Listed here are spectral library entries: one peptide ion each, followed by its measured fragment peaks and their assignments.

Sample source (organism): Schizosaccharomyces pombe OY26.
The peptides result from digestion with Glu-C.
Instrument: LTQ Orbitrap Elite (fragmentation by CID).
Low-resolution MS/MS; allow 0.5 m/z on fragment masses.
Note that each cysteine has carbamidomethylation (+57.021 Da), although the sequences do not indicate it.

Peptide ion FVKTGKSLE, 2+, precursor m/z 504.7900
[173.17, 129] | [219.07, 401] = a2 | [221.02, 115] |
[222.01, 105] | [235.23, 148] | [247.05, 160] = b2 |
[264.97, 96] | [266.16, 91] | [267.23, 75] |
[281.04, 849] | [282.04, 1000] | [283.02, 678] |
[299.11, 101] | [300.12, 92] | [326.98, 74] |
[341.07, 88] | [342.01, 107] | [343.14, 289] |
[372.44, 93] | [373.26, 456] | [381.79, 412] = y7^2 |
[382.67, 102] | [387.33, 77] | [400.99, 730] |
[405.09, 93] | [413.16, 92] | [414.15, 132] |
[415.08, 251] | [416.05, 630] | [417.06, 761] |
[422.23, 88] | [431.34, 137] = y8^2 or b8^2 | [432.28, 105] |
[433.29, 92] | [435.30, 97] | [440.29, 160] |
[441.22, 72] | [442.34, 121] | [458.45, 89] |
[459.36, 103] | [469.06, 316] | [470.55, 77] |
[472.56, 83] | [476.38, 162] = y4 or b4 | [477.40, 122] |
[533.31, 219] = y5 or b5 | [534.43, 103] | [552.28, 264] |
[572.34, 73] | [573.35, 82] | [585.32, 86] |
[593.03, 74] | [596.43, 202] | [597.42, 103] |
[615.42, 277] | [616.45, 107] | [634.33, 645] = y6 |
[635.39, 247] = y6 isotope | [661.42, 149] = b6 | [744.52, 81] |
[762.46, 668] = y7 | [763.51, 248] = y7 isotope | [773.49, 84] |
[861.45, 150] = y8 or b8
How sure: 99%

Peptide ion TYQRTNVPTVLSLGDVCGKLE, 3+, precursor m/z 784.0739
[261.07, 57] = y2 | [346.18, 22] | [490.40, 26] |
[531.43, 26] | [572.17, 57] | [581.12, 87] = b10^2 |
[606.19, 53] = y5 | [617.26, 54] | [623.09, 22] |
[628.33, 31] | [637.30, 137] = b11^2 | [637.92, 42] |
[654.32, 27] | [662.68, 53] | [672.11, 101] = b12-18^2 |
[681.02, 102] = b12^2 | [688.43, 41] | [692.20, 45] |
[697.69, 124] = b19^3 | [698.74, 120] | [700.99, 25] |
[703.37, 23] | [720.21, 28] | [728.56, 189] = b13-18^2 |
[729.48, 28] | [730.26, 35] | [731.32, 29] |
[735.62, 87] | [737.91, 102] | [740.85, 32] |
[744.81, 71] | [748.46, 34] | [749.45, 32] |
[755.29, 28] | [756.72, 38] | [817.31, 42] |
[820.36, 40] = y7 | [821.40, 23] = y7 isotope | [824.01, 60] |
[844.48, 33] | [863.48, 102] = b7 | [864.38, 102] = b16-17^2 or b16-18^2 |
[869.23, 24] | [872.81, 33] | [873.52, 78] |
[877.37, 204] = y8 | [878.36, 86] = y8 isotope | [914.20, 39] |
[930.47, 42] | [944.00, 25] | [953.27, 157] = b17^2 |
[962.49, 33] | [972.73, 23] | [981.86, 133] = b18^2 |
[990.53, 34] = y9 | [1045.05, 54] | [1045.96, 1000] = b19^2 |
[1077.48, 31] = y10 | [1101.82, 41] | [1102.61, 600] |
[1160.59, 26] = b10 | [1227.58, 37] | [1228.50, 26] |
[1274.63, 28]
How sure: 98%

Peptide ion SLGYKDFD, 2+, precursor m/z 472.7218
[173.03, 374] = a2 | [173.94, 27] | [200.98, 184] = b2 |
[201.83, 11] | [258.08, 17] | [372.42, 13] |
[376.21, 15] | [392.22, 40] | [393.28, 18] |
[412.46, 11] | [415.79, 11] | [421.16, 18] |
[423.15, 15] | [427.34, 19] | [428.24, 13] |
[429.17, 40] = y7^2 | [430.10, 11] | [434.24, 43] |
[435.78, 26] | [437.07, 20] | [439.48, 16] |
[446.23, 27] | [515.06, 15] | [524.11, 85] = y4 |
[525.17, 16] = y4 isotope | [528.77, 11] | [529.48, 11] |
[538.35, 12] | [547.96, 33] | [553.39, 12] |
[554.28, 12] | [560.77, 10] | [565.35, 10] |
[568.95, 28] | [570.30, 12] | [583.58, 12] |
[585.12, 10] | [586.29, 14] | [591.59, 13] |
[608.40, 13] | [664.58, 11] | [687.25, 62] = y5 |
[726.25, 34] = y6-18 | [743.38, 12] | [744.33, 1000] = y6 |
[745.32, 234] = y6 isotope | [811.35, 80] = b7 | [812.48, 17] = b7 isotope
How sure: 98%